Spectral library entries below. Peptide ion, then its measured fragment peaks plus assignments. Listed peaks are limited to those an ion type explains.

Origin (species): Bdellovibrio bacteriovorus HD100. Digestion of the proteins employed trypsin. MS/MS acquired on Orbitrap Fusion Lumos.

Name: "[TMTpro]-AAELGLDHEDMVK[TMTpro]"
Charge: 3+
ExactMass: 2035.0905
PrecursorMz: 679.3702
mz_values: [110.07, 225.10, 239.11, 253.09, 267.11, 305.21, 348.26, 364.13, 376.25, 382.14, 399.22, 423.20, 447.29, 451.32, 497.16, 531.78, 550.39, 556.31, 576.33, 589.30, 620.83, 669.34, 673.37, 681.43, 689.41, 730.89, 743.86, 746.44, 793.39, 796.46, 830.93, 831.53, 859.52, 925.50, 974.55, 1062.55, 1111.60, 1177.58, 1240.65, 1290.67, 1347.68, 1355.67, 1460.77, 1486.71, 1585.77]
intensity_values: [52, 7, 3, 8, 10, 10, 4, 4, 15, 14, 3, 2, 13, 76, 8, 24, 41, 37, 44, 8, 30, 14, 18, 38, 23, 9, 26, 47, 9, 58, 4, 7, 22, 47, 100, 12, 4, 8, 2, 3, 6, 6, 1, 4, 2]
assignment: ["H immonium", "int DH-28", "int HE-28", "int DH", "int HE", "cleaved tag", "a1", "int DHE-18", "b1", "int DHE", "int LGLD", "int GLDH", "b2", "y1", "int DHED", "y6^2", "y2", "b8^2", "b3", "y7^2", "b9^2", "b10-18^2", "prec-18^3", "y3", "b4", "y10^2", "b11^2", "b5", "b12^2", "y4", "y12^2", "a6", "b6", "y5", "b7", "y6", "b8", "y7", "b9", "y8", "y9", "b10", "y10", "b11", "b12"]
How sure: firm, 99%

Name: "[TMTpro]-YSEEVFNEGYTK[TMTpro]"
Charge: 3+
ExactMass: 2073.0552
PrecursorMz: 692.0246
mz_values: [120.08, 136.08, 216.10, 226.08, 244.09, 262.12, 301.11, 305.21, 377.72, 391.16, 440.28, 451.32, 468.28, 534.36, 537.30, 552.37, 555.31, 656.36, 666.34, 684.35, 715.43, 754.44, 772.45, 785.40, 795.38, 813.39, 883.48, 884.47, 894.45, 901.49, 912.46, 998.51, 1015.54, 1031.54, 1041.52, 1059.53, 1145.58, 1173.57, 1302.61, 1342.61, 1359.64]
intensity_values: [31, 14, 2, 5, 12, 9, 6, 7, 3, 4, 3, 43, 13, 2, 2, 71, 7, 2, 2, 25, 15, 3, 34, 11, 3, 100, 4, 9, 7, 7, 67, 2, 4, 3, 2, 18, 1, 4, 1, 3, 3]
assignment: ["F immonium", "Y immonium", "int NE-28", "int NE-18", "int NE", "int FN", "int NEG", "cleaved tag", "y4-18^2", "int FNE", "a1", "y1", "b1", "y2-18", "b2-18", "y2", "b2", "a3", "b3-18", "b3", "y3", "y4-18", "y4", "a4", "b4-18", "b4", "y5-18", "y5-17", "b5-18", "y5", "b5", "y6-17", "y6", "a6", "b6-18", "b6", "y7-17", "b7", "b8", "b9-17", "b9"]
How sure: firm, 99%

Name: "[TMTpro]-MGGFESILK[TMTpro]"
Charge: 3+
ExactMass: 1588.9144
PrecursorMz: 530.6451
mz_values: [120.08, 282.70, 305.21, 436.25, 451.32, 550.30, 564.40, 669.37, 697.36, 798.41, 826.41, 895.43, 913.44]
intensity_values: [29, 6, 19, 20, 96, 67, 100, 11, 63, 11, 32, 41, 27]
assignment: ["F immonium", "y2^2", "cleaved tag", "b1", "y1", "b3", "y2", "a4", "b4", "a5", "b5", "b6-18", "b6"]
How sure: firm, 99%

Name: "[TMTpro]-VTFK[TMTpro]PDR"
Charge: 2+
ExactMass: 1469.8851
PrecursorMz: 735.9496
mz_values: [175.12, 305.21, 376.29, 387.20, 404.28, 483.79, 505.33, 542.85, 648.89, 652.40, 726.94, 727.44, 802.48, 819.50, 966.56, 1050.59, 1067.61, 1084.70]
intensity_values: [66, 27, 24, 29, 54, 7, 12, 22, 34, 15, 41, 100, 10, 9, 9, 8, 55, 25]
assignment: ["y1", "cleaved tag", "a1", "y3", "b1", "y5^2", "b2", "b4^2", "b6^2", "b3", "prec-18^2", "prec-17^2", "y4-17", "y4", "y5", "y6-17", "y6", "b4"]
How sure: firm, 99%

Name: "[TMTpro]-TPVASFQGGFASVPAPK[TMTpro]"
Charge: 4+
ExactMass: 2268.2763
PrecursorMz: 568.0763
mz_values: [120.08, 274.69, 276.13, 305.21, 358.73, 406.26, 451.32, 548.37, 602.38, 619.41, 673.42, 716.46, 742.44, 760.45, 879.53, 889.52, 907.52, 1035.58, 1092.60, 1131.60, 1132.60, 1149.62]
intensity_values: [31, 50, 7, 10, 5, 35, 83, 100, 32, 8, 29, 32, 26, 23, 2, 5, 10, 6, 2, 1, 1, 6]
assignment: ["F immonium", "y2^2", "int FQ", "cleaved tag", "y4^2", "b1", "y1", "y2", "b3", "y3", "b4", "y4", "b5-18", "b5", "a6", "b6-18", "b6", "b7", "b8", "b9-18", "b9-17", "b9"]
How sure: firm, 99%